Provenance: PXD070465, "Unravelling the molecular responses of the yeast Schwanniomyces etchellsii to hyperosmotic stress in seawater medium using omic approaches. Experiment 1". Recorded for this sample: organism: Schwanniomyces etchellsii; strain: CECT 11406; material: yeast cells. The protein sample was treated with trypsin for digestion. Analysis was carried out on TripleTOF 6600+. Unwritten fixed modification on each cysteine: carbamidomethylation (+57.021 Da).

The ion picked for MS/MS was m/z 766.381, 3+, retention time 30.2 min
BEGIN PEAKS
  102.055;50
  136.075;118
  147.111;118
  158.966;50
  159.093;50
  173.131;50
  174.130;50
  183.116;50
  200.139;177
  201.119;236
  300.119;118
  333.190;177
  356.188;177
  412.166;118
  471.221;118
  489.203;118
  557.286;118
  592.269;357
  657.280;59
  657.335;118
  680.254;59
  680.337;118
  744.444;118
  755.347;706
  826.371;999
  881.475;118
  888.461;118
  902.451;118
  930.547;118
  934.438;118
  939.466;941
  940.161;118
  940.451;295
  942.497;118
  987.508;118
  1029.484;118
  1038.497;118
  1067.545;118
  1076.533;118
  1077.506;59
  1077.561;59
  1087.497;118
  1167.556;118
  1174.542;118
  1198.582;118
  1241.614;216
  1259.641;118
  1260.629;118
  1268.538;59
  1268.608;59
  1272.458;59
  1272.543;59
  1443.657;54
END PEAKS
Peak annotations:
- 147.11: y1 +K
- 333.19: y2 +W
- 592.27: y5 +SGD
- 755.35: y6 +Y
- 826.37: y7 +A
- 939.47: y8 +L
- 1167.56: y10 +EV
- 1268.61: y11 +T
- 942.50: b9
- 1241.61: b12-H2O
- 356.19: internal LQN
- 102.06: imm. E
- 136.08: imm. Y
- 159.09: imm. W
Rank 1: LALQNDSISSTEVLAYSGDWK (prob. 0.90)
Formula: C101H157N25O36 | Intensity explained: 50% | Bond coverage: 9 of 20 | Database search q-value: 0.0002 | Order not fixed by the main ion series: L1-S9, E12-V13, S17-D19